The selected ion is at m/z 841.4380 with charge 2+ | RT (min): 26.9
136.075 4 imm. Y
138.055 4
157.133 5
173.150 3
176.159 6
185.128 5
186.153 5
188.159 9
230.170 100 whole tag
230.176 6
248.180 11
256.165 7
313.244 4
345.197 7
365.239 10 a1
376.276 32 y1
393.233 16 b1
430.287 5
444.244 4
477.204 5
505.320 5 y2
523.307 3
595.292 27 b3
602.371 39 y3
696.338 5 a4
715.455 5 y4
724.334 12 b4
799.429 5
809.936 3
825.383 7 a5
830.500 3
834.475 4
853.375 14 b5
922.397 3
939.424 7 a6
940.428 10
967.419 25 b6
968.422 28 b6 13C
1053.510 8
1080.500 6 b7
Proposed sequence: (tmt)-YSDEENLPEK(tmt)
Match probability: 0.99
PTMs: a TMT 6/10/11-plex tag on the N-terminus and a TMT 6/10/11-plex tag on K10; Chemical formula: C68[13C]8H118N14[15N]2O26; Precursor error: +0.1 ppm; Share of listed intensity explained: 73%; Backbone bonds with an ion: 8 of 9; From protein: Allograft inflammatory factor 1-like (Aif1l, A0ABK0LGL3); Residues: 66-75; Protein's organism: Rattus norvegicus; Neutral mass: 1680.861 Da; Stretches of unproven order: S2-D3

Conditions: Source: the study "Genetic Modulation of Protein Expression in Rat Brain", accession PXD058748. Taxonomy: Rattus norvegicus. Proteins were cut into peptides with trypsin. Mass spectrometer: Orbitrap Fusion. Fragmentation method: HCD.